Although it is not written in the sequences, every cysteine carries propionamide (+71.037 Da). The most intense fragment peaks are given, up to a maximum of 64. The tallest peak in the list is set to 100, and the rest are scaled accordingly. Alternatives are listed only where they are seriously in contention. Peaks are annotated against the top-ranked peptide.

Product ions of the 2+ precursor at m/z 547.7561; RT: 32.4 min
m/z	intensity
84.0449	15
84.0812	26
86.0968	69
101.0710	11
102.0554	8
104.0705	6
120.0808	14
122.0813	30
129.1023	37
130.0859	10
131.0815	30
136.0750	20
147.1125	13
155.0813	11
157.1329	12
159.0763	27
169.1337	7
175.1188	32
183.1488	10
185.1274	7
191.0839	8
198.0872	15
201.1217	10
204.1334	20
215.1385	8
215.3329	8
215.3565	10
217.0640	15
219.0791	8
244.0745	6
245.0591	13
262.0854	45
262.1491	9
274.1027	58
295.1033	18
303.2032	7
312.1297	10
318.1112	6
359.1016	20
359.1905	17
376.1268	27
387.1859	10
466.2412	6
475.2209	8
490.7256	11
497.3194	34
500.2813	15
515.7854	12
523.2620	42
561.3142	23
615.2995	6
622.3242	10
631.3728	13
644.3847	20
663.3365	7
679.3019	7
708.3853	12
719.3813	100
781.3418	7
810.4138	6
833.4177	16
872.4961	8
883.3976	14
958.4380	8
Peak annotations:
175.1188: y1
262.1491: y2
466.2412: y4
523.2620: y5
622.3242: y6
719.3813: y7
833.4177: y8
262.0854: b2
376.1268: b3
198.0872: b2-CH4SO
244.0745: b2-H2O
245.0591: b2-NH3
312.1297: b3-CH4SO
359.1016: b3-NH3
120.0808: imm(F)
Assignment: M(+15.99)NNPVGGFSR
Confidence: secure, 99%
Modifications: oxidation on M1
Theoretical neutral mass: 1093.4975 Da
Mass error: +0.2 ppm
Intensity explained: 32%
Bond coverage: 7 of 9
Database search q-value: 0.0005
Protein match: Ribosomal protein L30 ferredoxin-like fold domain-containing protein (PCOR1465_LOCUS1359, A0A6T5UV82)
Precursor neutral mass: 1093.498 Da

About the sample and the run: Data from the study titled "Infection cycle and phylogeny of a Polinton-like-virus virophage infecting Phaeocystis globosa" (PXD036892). Sample conditions: method: Q Exactive HF. Protease: trypsin. Fragment ions were generated by HCD.